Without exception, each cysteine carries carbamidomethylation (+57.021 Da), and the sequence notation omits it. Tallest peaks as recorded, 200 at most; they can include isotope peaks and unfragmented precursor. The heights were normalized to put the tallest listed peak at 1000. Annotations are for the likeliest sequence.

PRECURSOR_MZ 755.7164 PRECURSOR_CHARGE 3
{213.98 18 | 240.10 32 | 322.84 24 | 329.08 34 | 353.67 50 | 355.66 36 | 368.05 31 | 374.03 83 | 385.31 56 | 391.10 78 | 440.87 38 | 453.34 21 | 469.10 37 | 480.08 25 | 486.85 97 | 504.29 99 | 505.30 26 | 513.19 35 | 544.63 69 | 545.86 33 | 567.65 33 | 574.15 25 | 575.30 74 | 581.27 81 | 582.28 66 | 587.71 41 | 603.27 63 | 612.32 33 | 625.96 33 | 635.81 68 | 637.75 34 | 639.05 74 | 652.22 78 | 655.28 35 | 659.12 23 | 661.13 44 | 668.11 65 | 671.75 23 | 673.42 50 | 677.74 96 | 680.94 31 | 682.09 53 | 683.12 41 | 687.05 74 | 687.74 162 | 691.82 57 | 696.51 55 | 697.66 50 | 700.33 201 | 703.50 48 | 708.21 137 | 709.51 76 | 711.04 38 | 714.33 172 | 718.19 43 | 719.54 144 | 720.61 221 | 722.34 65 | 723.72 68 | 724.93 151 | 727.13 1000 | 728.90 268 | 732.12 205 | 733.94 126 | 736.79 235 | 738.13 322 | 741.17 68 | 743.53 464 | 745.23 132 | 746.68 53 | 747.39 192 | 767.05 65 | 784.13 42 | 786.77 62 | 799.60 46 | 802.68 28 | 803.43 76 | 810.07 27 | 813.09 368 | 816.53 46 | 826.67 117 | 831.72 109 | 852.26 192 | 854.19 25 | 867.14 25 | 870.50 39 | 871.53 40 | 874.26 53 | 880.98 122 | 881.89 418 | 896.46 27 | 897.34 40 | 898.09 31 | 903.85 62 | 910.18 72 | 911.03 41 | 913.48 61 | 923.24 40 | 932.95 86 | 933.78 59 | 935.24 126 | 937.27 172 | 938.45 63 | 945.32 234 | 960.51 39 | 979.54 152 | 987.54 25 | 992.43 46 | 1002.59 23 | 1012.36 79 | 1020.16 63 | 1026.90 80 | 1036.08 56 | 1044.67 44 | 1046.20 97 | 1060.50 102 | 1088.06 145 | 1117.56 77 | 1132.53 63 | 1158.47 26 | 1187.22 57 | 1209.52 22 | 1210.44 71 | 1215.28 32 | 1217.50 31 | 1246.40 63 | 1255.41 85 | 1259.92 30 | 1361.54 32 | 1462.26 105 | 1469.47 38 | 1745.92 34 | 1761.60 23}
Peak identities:
mz,ion
732.12,b12++
937.27,b16++
714.33,y6-NH3
880.98,b15++
831.72,b14++
504.29,y4
374.03,y3-NH3
391.10,y3
603.27,y5
923.24,b7
505.30,y4 iso1
Possible sequences: {"QFEM[+15.9949]EELILELAAQVLEDK selected as M+1": "40%", "QFEM[+15.9949]EELILELAAQ[+0.9840]VLEDK": "10%"}

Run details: Protease used: trypsin. Fragmentation by CID. Fragment m/z values are accurate only to about 0.5.